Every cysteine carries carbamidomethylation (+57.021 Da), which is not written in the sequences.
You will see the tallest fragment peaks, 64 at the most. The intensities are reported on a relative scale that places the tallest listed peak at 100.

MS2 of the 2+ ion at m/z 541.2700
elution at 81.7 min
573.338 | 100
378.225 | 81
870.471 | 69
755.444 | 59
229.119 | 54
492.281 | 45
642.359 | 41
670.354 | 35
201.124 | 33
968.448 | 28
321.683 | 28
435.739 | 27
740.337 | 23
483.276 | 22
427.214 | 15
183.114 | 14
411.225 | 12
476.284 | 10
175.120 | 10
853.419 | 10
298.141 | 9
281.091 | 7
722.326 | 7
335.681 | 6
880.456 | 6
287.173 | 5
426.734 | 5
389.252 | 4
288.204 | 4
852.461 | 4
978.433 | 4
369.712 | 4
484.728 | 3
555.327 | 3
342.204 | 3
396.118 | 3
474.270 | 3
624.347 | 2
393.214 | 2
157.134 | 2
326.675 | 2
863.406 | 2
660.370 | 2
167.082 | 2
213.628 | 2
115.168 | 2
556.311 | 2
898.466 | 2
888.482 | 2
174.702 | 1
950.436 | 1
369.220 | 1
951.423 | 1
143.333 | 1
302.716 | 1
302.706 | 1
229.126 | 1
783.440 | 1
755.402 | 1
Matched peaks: 175.120 y1, 201.124 a2, 229.119 b2, 281.091 IS(ph) internal, 287.173 y5++, 288.204 y2, 321.683 y6-H3PO4++, 342.204 b3, 378.225 y7-H3PO4++, 389.252 y3, 396.118 DIS(ph) internal, 411.225 b4-H3PO4, 427.214 y7++, 435.739 y8-H3PO4++, 476.284 y4, 484.728 y8++, 492.281 parent-H3PO4++, 555.327 y5-H2O, 556.311 y5-NH3, 573.338 y5, 642.359 y6-H3PO4, 722.326 y6-H2O, 740.337 y6, 755.444 y7-H3PO4, 853.419 y7, 870.471 y8-H3PO4, 950.436 y8-H2O, 951.423 y8-NH3, 968.448 y8
Likeliest peptide: IDIS(ph)PSTLR - 99%
Calculated monoisotopic mass: 1080.5216 Da
Mass error: +3.5 ppm
Share of listed intensity explained: 83%
Bond coverage: 8 of 8
From protein: Bcl-2-associated transcription factor 1 (BCLAF1, Q9NYF8)
Location: 655-663
Residues the ladder does not order: none

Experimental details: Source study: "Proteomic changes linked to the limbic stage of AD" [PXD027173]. The sample was sourced from Homo sapiens. Postmortem brain regions affected in the limbic stage of Alzheimer's disease (Braak III-IV) were compared with control brains by global proteomics, acetylation stoichiometry and phosphoproteomics. The regions are total hippocampus, CA1, entorhinal cortex and perirhinal cortex. Only 7 runs are deposited here, all from Alzheimer's disease tissue, mostly phosphoproteome runs. Sample details: material: brain tissue, perirhinal cortex; clinical group: Alzheimer's disease (Braak stage III-IV); extract: Fe(III)-IMAC phosphopeptide enrichment. Proteolytic enzyme: trypsin. Precursors were fragmented using HCD; instrument: Q Exactive HF.